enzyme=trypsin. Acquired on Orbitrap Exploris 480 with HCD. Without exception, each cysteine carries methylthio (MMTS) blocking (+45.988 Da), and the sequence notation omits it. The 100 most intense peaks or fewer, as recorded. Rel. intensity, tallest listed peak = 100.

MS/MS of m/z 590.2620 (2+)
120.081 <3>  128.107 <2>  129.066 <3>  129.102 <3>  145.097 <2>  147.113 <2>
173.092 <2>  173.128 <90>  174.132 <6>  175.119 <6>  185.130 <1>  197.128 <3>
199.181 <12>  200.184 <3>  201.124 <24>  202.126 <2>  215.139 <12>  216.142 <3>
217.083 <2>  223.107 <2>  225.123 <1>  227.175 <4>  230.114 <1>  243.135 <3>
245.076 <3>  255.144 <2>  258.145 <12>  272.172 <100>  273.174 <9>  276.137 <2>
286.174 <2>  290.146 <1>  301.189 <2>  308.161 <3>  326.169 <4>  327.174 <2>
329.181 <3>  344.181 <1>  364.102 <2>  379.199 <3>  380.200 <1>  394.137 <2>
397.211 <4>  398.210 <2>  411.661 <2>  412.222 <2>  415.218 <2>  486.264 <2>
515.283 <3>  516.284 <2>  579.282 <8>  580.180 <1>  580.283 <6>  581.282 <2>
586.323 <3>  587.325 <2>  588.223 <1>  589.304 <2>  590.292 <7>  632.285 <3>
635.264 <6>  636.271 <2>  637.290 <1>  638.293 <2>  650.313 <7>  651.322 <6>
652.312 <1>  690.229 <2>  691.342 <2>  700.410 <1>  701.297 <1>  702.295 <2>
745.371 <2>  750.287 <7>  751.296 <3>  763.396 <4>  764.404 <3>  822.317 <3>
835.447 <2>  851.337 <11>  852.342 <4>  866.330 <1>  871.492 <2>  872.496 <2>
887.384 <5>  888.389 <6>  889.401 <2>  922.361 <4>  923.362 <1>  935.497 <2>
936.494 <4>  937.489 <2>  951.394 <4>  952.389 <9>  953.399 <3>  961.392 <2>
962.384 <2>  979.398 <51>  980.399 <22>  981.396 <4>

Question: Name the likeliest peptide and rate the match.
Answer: TVGATDCVDPR
Estimated confidence: 99%
Also possible: nothing close

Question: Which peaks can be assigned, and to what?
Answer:
272.172	y2
173.128	a2
979.398	y9
201.124	b2
980.399	y9 13C
258.145	b3
851.337	y7
273.174	y2 13C
750.287	y6
175.119	y1
635.264	y5
174.132	a2 13C
852.342	y7 13C
981.396	y9 13C2
922.361	y8
329.181	b4
751.296	y6 13C
129.066	GA internal
173.092	AT internal
202.126	b2 13C
961.392	y9-H2O
255.144	y2-NH3
486.264	y4
217.083	TD internal
301.189	a4
145.097	AT-CO internal
412.222	b5-H2O
636.271	y5 13C
364.102	DCV internal
230.114	GAT internal
923.362	y8 13C
Likely co-fragmented peptide: EITALAPSTM(ox)K (2+), giving y1 147.113, b2 243.135, b3 344.181, b4 415.218, y5 579.282, y6 650.313, y7 763.396